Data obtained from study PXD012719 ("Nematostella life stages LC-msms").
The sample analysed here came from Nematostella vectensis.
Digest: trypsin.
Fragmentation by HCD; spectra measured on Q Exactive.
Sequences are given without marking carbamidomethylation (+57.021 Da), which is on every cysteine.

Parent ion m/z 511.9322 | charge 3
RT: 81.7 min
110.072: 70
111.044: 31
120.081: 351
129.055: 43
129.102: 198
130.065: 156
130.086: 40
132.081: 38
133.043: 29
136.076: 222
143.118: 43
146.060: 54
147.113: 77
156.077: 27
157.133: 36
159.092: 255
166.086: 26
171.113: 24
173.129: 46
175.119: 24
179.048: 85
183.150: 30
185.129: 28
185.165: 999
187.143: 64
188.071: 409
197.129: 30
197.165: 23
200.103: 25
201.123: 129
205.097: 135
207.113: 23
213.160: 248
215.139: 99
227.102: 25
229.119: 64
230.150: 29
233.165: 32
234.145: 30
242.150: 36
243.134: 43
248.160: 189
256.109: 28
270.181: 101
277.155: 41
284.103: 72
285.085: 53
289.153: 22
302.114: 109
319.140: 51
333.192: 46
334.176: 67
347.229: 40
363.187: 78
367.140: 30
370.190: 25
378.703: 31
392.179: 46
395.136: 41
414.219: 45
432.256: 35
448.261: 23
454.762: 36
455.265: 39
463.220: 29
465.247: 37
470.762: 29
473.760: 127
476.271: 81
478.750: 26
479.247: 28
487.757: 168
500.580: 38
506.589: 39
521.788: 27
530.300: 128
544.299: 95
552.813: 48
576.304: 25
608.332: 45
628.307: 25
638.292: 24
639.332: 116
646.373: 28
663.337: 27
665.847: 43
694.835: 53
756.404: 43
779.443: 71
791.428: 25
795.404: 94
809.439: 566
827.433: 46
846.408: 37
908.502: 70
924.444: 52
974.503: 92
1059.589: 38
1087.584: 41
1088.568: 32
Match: M(ox)LADLFLHAFDPK
Estimated confidence: 75%
Also possible: another sequence or form (confidence 25%)
Interpreted peaks: immonium H at 110.072, immonium F at 120.081, y1-H2O at 129.102, y1-NH3 at 130.086, y1 at 147.113, b2-CH4SO at 197.129, y5++ at 289.153, y7++ at 414.219, y8-H2O++ at 478.750, b8++ at 479.247, y8++ at 487.757, y9++ at 544.299, y7-H2O at 809.439, y7 at 827.433, y8 at 974.503, y9 at 1087.584